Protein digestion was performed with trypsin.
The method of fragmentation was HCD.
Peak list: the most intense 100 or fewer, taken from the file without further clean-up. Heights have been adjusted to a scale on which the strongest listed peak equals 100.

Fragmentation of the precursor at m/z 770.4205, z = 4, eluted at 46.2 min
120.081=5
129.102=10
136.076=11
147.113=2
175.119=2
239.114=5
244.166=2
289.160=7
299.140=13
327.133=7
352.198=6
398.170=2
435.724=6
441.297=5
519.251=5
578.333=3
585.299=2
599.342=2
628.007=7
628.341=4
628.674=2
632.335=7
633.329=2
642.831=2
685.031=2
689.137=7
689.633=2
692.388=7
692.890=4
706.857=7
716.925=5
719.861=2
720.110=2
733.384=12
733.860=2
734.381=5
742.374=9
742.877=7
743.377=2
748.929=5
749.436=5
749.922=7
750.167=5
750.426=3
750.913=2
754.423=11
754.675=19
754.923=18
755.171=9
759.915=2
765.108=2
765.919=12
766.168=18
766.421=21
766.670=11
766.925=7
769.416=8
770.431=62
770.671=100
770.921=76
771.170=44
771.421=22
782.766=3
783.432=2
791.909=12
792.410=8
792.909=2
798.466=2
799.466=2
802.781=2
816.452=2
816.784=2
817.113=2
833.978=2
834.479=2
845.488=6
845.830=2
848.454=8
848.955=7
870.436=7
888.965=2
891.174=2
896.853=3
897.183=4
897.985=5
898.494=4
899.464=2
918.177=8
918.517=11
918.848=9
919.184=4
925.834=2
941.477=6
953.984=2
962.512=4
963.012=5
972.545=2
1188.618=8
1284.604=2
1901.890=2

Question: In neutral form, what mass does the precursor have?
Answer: Result 3077.653 Da; calc: (m/z − 1.00728) × 4.

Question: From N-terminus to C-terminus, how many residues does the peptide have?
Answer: 26 residues.

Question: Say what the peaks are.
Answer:
y1 +R: 175.119
y2 +N: 289.160
y4 +TE: 519.251
y5 +L: 632.335
y6 +T: 733.384
y7 +H: 870.436
y7++: 435.724
y8 +A: 941.477
y10++ +EV: 585.299
y11 +D: 1284.604
y12++ +K: 706.857
y13++ +A: 742.374
y14++ +V: 791.909
y15++ +I: 848.454
y16++ +V: 897.985
y17++ +E: 962.512
y20+++ +LKK: 765.108
y21+++ +I: 802.781
y22+++ +K: 845.488
y24+++ +AM[Oxidation]: 918.177
y25+++ +Y: 972.545
b2 +YY: 327.133
b3 +A: 398.170
b7: 899.464
b9++ +KK: 578.333
b11++ +EV: 692.388
b12++ +I: 748.929
b13++ +V: 798.466
b14++ +A: 833.978
b20+++: 782.766
b21+++ +T: 816.452
y13-NH3++: 733.860
y17-NH3++: 953.984
a2: 299.140
precursor-CH4SO++++: 754.423
precursor-H2O++++: 765.919
precursor-NH3++++: 766.168
int. HT: 239.114
int. HTL: 352.198
imm. Y: 136.076
b11++ iso1: 692.890
y6 iso1: 734.381
y13++ iso1: 742.877
y13++ iso2: 743.377
b12++ iso1: 749.436
precursor-CH4SO++++ iso1: 754.675
precursor-CH4SO++++ iso2: 754.923
precursor-CH4SO++++ iso3: 755.171
precursor-NH3++++ iso1: 766.421
precursor-NH3++++ iso2: 766.670
precursor-NH3++++ iso3: 766.925
y14++ iso1: 792.410
y14++ iso2: 792.909
b21+++ iso1: 816.784
b21+++ iso2: 817.113
b14++ iso1: 834.479
y15++ iso1: 848.955
y16++ iso1: 898.494
y24+++ iso1: 918.517
y24+++ iso2: 918.848
y24+++ iso3: 919.184
y17++ iso1: 963.012

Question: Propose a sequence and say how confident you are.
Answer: YYAM[Oxidation]KILKKEVIVAKDEVAHTLTENR
Certainty: 99%
Competing matches: none close

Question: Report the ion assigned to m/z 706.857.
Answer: m/z 706.857 is identified as y12++, representing the last 12 residues (KDEVAHTLTENR), charge 2+.

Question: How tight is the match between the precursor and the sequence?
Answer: Theoretical m/z = 770.4219, thus error = -1.8 ppm.

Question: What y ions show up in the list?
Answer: y1, y2, y4, y5, y6, y7, y8, y10, y11, y12, y13, y14, y15, y16, y17, y20, y21, y22, y24 and y25.